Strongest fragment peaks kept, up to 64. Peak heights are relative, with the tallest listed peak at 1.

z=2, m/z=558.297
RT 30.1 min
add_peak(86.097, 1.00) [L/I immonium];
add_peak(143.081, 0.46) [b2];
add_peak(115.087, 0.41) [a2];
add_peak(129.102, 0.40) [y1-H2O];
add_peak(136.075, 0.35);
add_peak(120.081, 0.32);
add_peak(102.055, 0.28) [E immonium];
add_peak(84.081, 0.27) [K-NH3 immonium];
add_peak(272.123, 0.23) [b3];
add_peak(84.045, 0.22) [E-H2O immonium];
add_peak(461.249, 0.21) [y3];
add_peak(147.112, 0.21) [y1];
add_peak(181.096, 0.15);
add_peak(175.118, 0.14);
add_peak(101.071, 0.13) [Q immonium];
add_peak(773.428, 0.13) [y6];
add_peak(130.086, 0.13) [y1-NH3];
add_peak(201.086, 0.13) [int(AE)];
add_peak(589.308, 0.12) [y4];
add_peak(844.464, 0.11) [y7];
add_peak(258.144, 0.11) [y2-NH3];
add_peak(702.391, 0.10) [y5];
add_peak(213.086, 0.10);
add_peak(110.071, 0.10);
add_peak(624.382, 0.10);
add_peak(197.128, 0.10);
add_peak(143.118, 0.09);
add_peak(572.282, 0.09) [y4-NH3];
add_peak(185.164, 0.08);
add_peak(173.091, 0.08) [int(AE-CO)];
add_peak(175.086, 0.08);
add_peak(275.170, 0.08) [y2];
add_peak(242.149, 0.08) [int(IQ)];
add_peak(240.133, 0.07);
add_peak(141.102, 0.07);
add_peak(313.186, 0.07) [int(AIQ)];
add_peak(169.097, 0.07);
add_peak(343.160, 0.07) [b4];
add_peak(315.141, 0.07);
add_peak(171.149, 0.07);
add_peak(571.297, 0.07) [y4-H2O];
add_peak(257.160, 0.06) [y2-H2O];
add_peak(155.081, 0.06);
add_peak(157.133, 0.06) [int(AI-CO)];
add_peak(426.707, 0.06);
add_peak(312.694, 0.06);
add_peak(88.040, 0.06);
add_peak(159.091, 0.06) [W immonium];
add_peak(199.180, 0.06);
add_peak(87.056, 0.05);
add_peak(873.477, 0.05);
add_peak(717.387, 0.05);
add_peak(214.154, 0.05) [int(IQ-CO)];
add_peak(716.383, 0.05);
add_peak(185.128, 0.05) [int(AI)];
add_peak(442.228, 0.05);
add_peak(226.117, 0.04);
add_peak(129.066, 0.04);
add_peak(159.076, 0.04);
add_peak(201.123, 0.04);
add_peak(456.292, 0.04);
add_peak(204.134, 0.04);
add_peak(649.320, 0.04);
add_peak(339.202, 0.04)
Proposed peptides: {"AAEAAIQWQK": 0.99}
Elemental formula: C50H78N14O15 | Calculated mass: 1114.5771 Da | Cleavages seen: 8 of 9 | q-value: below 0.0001 | Species: Phaeodactylum tricornutum | Neutral mass: 1114.579 Da

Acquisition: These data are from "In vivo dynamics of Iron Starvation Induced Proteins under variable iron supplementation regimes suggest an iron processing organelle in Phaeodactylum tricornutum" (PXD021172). Organism of origin: Phaeodactylum tricornutum. Sample details: material: cells. Peptides were generated by digestion with trypsin. Spectra from Q Exactive Plus.